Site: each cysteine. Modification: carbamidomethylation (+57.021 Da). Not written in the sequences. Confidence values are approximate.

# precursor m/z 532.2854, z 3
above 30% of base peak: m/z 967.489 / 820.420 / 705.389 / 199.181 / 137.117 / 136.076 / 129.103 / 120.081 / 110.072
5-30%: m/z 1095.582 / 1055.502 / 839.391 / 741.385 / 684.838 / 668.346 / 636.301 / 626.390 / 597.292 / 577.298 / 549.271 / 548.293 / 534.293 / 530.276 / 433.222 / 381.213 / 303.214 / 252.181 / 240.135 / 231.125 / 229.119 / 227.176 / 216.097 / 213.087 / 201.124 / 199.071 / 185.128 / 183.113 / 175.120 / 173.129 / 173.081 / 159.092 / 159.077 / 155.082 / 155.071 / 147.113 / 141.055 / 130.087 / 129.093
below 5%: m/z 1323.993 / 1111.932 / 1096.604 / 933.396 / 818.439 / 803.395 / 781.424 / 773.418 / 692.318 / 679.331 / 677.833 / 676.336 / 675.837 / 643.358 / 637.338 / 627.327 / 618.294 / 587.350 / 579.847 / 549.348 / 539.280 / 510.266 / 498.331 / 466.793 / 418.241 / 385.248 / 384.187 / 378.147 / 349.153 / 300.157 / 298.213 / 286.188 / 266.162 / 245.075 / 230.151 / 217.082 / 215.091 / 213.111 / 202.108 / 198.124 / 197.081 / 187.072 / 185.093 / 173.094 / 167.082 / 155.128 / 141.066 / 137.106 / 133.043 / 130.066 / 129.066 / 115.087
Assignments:
- y1, 147.11
- y2, 303.21
- y3, 418.24
- y6, 705.39
- y7, 820.42
- y8, 967.49
- y9, 1095.58
- y9^2+, 548.29
- y11^2+, 627.33
- y12^2+, 684.84
- y13^2+, 741.39
- b2, 227.18
- y1-H2O, 129.10
- y1-NH3, 130.09
- y2-NH3, 286.19
- y7-NH3, 803.40
- y12-H2O^2+, 675.84
- y12-NH3^2+, 676.34
- b4-H2O, 381.21
- a2, 199.18
- F immonium, 120.08
Assignment: LLDGTKFDSSLDRK, 99%
Molecular formula: C69H115N19O24
Calculated mass: 1593.8362 Da
Mass error: -1.2 ppm
Share of listed intensity explained: 42%
Bonds covered: 10 of 13
From protein: Peptidyl-prolyl cis-trans isomerase FKBP4 (FKBP4, Q02790)
Location: 61-74
Precursor neutral mass: 1593.834 Da
Order taken from the database: G4-T5, S9-L11

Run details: Origin (species): Homo sapiens. Conditions of this sample: material: cultured colon cancer cells; method: Q Exactive LC-MS/MS. Fragmented by HCD.